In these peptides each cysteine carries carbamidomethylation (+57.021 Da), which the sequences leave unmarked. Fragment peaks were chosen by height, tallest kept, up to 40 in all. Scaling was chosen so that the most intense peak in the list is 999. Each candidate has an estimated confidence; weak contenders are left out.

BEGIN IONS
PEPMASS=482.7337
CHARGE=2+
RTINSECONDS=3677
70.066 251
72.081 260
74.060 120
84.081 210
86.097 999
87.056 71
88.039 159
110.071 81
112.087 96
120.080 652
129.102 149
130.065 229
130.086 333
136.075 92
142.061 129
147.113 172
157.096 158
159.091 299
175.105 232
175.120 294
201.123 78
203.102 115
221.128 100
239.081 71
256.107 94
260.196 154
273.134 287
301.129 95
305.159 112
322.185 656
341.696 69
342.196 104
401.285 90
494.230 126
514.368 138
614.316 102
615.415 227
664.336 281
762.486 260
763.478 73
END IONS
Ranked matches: {"NWGIGDFR": "99%"}
Elemental formula: C44H61N13O12; Matched intensity: 50%; Bond coverage: 4 of 7; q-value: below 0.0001; Source protein: 4-alpha-glucanotransferase (malQ, A0A0K2G9G5); Taxon: Nitrospira moscoviensis; Order taken from the database: N1-W2, G3-I4, G5-D6
Explained peaks: y1 = 175.120, y2 = 322.185, y4 = 494.230, y6 = 664.336, b2 = 301.129, y2-NH3 = 305.159, a1 = 87.056, a2 = 273.134, immonium L/I = 86.097, immonium D = 88.039, immonium R-NH3 = 112.087, immonium F = 120.080, immonium W = 159.091
Likely co-fragmented peptide: TTFTLILR/2 at m/z 482.79, with b2 = 203.102, y3 = 401.285, y4 = 514.368, y5 = 615.415, y6 = 762.486

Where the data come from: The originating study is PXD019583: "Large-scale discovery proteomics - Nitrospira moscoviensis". The origin of the sample is Nitrospira moscoviensis. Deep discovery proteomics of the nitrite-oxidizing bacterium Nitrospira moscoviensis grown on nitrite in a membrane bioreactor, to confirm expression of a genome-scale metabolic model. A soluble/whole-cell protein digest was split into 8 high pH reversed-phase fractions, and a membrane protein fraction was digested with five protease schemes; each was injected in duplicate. Sample conditions: run type: fraction series; strain: M-1; genome: NZ_CP011801.1; material: cells; medium: NOB mineral salts medium with nitrite; setting: membrane bioreactor, steady state; extract: soluble protein fraction, high pH reversed-phase fractionated; fraction: high pH fraction 8. Proteolysis: trypsin. Spectrometer: Q Exactive.